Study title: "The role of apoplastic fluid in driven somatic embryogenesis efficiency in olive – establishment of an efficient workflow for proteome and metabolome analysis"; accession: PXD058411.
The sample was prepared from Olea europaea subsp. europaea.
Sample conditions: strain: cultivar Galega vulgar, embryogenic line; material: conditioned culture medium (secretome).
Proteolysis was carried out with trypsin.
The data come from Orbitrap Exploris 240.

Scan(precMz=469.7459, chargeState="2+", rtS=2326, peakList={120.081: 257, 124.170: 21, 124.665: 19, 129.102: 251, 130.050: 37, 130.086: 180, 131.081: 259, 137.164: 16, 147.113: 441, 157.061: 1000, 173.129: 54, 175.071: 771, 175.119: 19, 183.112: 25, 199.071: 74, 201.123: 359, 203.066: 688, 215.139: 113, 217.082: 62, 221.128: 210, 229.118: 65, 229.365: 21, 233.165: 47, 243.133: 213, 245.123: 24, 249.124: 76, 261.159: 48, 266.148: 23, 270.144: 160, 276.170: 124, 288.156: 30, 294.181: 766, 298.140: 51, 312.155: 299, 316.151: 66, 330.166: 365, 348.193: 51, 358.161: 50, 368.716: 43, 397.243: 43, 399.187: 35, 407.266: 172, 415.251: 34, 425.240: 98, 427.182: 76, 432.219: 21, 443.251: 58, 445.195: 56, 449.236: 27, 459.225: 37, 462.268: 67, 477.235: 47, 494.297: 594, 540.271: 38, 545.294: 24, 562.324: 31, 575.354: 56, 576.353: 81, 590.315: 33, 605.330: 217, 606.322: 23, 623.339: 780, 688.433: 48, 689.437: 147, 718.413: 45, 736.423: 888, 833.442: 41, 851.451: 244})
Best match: SDLESLFK
Match confidence: very high, 99%
Chemical formula: C42H67N9O15
Theoretical neutral mass: 937.4757 Da
Error: +1.7 ppm
Cleavages seen: 7 of 7
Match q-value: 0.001
Observed mass: 937.477 Da
Order taken from the database: none
What each peak is: F immonium = 120.081; y1-18 = 129.102; y1-17 = 130.086; y1 = 147.113; int SL-28 = 173.129; a2 = 175.071; int SL-18 = 183.112; int ES-18 = 199.071; int SL = 201.123; b2 = 203.066; int LE-28 = 215.139; int ES = 217.082; int DL = 229.118; int LF-28 = 233.165; int LE = 243.133; int LF = 261.159; y2-18 = 276.170; a3 = 288.156; y2 = 294.181; b3-18 = 298.140; int LES-18 = 312.155; b3 = 316.151; int LES = 330.166; int SLF = 348.193; int DLE = 358.161; y6^2 = 368.716; y3 = 407.266; b4-18 = 427.182; int LESL = 443.251; b4 = 445.195; int ESLF = 477.235; y4 = 494.297; y5-18 = 605.330; y5 = 623.339; y6-18 = 718.413; y6 = 736.423; y7-18 = 833.442; y7 = 851.451